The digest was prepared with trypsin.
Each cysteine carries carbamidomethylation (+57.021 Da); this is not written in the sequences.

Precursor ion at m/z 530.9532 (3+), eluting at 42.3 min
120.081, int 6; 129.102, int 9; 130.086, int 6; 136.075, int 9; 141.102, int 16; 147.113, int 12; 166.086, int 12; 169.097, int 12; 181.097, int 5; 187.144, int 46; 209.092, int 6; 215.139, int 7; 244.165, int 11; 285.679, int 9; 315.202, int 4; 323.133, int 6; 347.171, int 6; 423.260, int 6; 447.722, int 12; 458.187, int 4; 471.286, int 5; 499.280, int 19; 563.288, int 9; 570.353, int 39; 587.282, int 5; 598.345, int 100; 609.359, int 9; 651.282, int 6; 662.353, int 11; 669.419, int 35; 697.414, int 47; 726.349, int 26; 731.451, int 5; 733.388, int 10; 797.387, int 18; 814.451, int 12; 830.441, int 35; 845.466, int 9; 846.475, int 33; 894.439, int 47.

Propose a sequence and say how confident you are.
VRGWVVPAYTM[Oxidation]APK, confident, 99%

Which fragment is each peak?
m/z 120.081: b2-NH3++
m/z 129.102: y1-H2O+
m/z 130.086: y1-NH3+
m/z 136.075: imm Y
m/z 141.102: int. PA-CO
m/z 147.113: y1+
m/z 169.097: int. PA
m/z 244.165: y2+
m/z 315.202: y3+
m/z 447.722: y8++
m/z 471.286: a4+
m/z 499.280: b4+
m/z 563.288: y5+
m/z 570.353: a5+
m/z 598.345: b5+
m/z 651.282: int. PAYTM[Oxidation]A
m/z 662.353: y6-CH4SO+
m/z 669.419: a6+
m/z 697.414: b6+
m/z 726.349: y6+
m/z 733.388: y7-CH4SO+
m/z 797.387: y7+
m/z 830.441: y8-CH4SO+
m/z 894.439: y8+

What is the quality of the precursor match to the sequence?
We calculate m/z 530.9535, so the error is -0.7 ppm.

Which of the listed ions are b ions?
b4, b5 and b6.

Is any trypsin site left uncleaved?
Missed cleavage count: 1; located after R2.

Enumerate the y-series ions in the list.
y1, y2, y3, y5, y6, y7 and y8.